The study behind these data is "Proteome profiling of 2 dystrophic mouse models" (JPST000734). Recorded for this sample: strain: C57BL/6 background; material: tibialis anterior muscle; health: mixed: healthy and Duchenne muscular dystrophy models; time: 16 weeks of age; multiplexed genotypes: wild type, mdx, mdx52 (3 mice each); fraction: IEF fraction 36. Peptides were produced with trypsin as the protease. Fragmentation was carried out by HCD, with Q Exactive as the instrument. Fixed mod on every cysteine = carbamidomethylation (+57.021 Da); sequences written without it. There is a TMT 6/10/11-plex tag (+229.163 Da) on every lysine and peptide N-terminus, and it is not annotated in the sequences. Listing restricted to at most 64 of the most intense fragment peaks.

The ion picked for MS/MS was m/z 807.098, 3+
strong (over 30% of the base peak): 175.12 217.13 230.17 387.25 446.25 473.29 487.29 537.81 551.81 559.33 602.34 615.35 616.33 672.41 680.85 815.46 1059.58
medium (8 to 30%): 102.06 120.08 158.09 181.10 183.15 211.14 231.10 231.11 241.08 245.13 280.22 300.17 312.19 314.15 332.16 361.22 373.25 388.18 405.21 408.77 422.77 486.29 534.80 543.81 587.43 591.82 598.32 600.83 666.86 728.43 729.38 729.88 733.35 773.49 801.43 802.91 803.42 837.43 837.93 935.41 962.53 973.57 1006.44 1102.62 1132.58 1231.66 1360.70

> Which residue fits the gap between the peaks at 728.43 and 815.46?
The residue matching the gap of 87.03 is serine (S), residue mass 87.03.

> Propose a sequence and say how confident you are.
KGEAEEEEPFSLPLTER
Probability: 0.99
Other candidates: -

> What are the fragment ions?
imm E at 102.06, imm F at 120.08, y1-NH3 at 158.09, y1 at 175.12, int LP-CO at 183.15, int LP at 211.14, int PF-CO at 217.13, tag ion at 230.17, int TE at 231.10, int PF at 245.13, int PLT at 312.19, int PFS-H2O at 314.15, int PFS at 332.16, b3++ at 387.25, y3-NH3 at 388.18, y3 at 405.21, b4++ at 422.77, b5++ at 487.29, b6++ at 551.81, b1 at 587.43, y5-NH3 at 598.32, y5 at 615.35, b7++ at 616.33, b8++ at 680.85, y6 at 728.43, b9++ at 729.38, b9++ isotope at 729.88, b3 at 773.49, prec-NH3+++ at 801.43, b10++ at 802.91, b10++ isotope at 803.42, y7 at 815.46, b11-H2O++ at 837.43, b11-H2O++ isotope at 837.93, y8 at 962.53, b5 at 973.57, y9 at 1059.58, b6 at 1102.62, b7 at 1231.66, b8 at 1360.70

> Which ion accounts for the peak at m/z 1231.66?
The peak at m/z 1231.66 comes from b7, that is, the first 7 residues (KGEAEEE), charge 1+.

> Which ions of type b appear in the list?
b1, b3, b4, b5, b6, b7, b8, b9 and b10.